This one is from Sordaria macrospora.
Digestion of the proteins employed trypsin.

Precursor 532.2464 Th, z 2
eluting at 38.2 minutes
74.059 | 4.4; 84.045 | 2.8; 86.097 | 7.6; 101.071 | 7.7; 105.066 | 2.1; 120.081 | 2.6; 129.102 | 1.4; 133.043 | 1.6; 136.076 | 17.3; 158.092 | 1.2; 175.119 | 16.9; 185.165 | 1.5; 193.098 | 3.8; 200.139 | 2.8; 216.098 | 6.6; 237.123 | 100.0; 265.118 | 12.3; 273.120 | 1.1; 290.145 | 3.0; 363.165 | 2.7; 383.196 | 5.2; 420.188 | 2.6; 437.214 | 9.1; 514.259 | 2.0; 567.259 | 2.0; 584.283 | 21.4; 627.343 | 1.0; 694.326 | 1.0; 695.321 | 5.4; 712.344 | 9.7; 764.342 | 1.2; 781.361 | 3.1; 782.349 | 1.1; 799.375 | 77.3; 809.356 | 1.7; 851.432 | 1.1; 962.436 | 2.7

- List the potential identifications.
  TYSQFFDR - high, 99%

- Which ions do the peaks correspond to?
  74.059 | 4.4 a1; 84.045 | 2.8 immonium Q-NH3; 86.097 | 7.6 ?; 101.071 | 7.7 immonium Q; 105.066 | 2.1 ?; 120.081 | 2.6 immonium F; 129.102 | 1.4 ?; 133.043 | 1.6 ?; 136.076 | 17.3 immonium Y; 158.092 | 1.2 y1-NH3; 175.119 | 16.9 y1; 185.165 | 1.5 ?; 193.098 | 3.8 ?; 200.139 | 2.8 ?; 216.098 | 6.6 internal SQ; 237.123 | 100.0 a2; 265.118 | 12.3 b2; 273.120 | 1.1 y2-NH3; 290.145 | 3.0 y2; 363.165 | 2.7 internal SQF; 383.196 | 5.2 ?; 420.188 | 2.6 y3-NH3; 437.214 | 9.1 y3; 514.259 | 2.0 ?; 567.259 | 2.0 y4-NH3; 584.283 | 21.4 y4; 627.343 | 1.0 ?; 694.326 | 1.0 y5-H2O; 695.321 | 5.4 y5-NH3; 712.344 | 9.7 y5; 764.342 | 1.2 ?; 781.361 | 3.1 y6-H2O; 782.349 | 1.1 y6-NH3; 799.375 | 77.3 y6; 809.356 | 1.7 ?; 851.432 | 1.1 ?; 962.436 | 2.7 y7

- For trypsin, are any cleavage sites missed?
  It has none.

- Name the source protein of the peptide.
  tripeptidyl-peptidase II (SMACR_08129, A0A8S8ZGP7), residues 455 to 462.

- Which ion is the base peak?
  m/z 237.123 corresponds to a2, i.e. the first 2 residues (TY), charge 1+, minus CO.

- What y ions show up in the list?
  y1, y2, y3, y4, y5, y6 and y7.